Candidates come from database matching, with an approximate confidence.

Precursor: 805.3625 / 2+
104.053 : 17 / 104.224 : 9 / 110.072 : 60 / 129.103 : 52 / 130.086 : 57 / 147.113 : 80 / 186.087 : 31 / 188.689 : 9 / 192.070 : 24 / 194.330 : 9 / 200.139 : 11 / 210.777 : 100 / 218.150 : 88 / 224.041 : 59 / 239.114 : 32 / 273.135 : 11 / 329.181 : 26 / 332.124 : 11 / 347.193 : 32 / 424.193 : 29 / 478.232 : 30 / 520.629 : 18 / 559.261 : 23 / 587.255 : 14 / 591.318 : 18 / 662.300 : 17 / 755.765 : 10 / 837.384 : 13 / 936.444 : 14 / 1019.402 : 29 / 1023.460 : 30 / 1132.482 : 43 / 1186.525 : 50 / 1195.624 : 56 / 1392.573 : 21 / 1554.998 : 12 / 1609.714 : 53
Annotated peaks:
104.05 imm. M
110.07 imm. H
129.10 y1-H2O
130.09 y1-NH3
147.11 y1
186.09 b2
200.14 y2-H2O
218.15 y2
239.11 TH internal
329.18 y3-H2O
332.12 MEA internal
347.19 y3
424.19 b4
478.23 y4
559.26 a5
587.26 b5
591.32 y5
662.30 y11++
936.44 y8
1019.40 b9
1023.46 y9
1132.48 b10
1186.53 y10
1392.57 b12
1609.71 prec
Best hit: GQTHYSSEEIMEAK - high, 99%
Mods: none | Chemical formula: C67H104N18O26S | Theoretical neutral mass: 1608.7090 Da | Share of listed intensity explained: 72% | Bonds covered: 10 of 13 | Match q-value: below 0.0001 | Measured neutral mass: 1608.710 Da | Order taken from the database: G1-Q2, S7-E9

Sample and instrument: Organism of origin: Bacillus subtilis subsp. subtilis str. 168. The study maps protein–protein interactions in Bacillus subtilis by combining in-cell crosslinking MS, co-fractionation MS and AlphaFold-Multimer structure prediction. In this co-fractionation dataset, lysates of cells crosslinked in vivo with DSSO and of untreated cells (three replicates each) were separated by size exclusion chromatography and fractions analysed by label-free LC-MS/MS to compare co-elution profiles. The sample: strain: 168. Cleavage enzyme: trypsin. Mass spectrometer used: Q Exactive.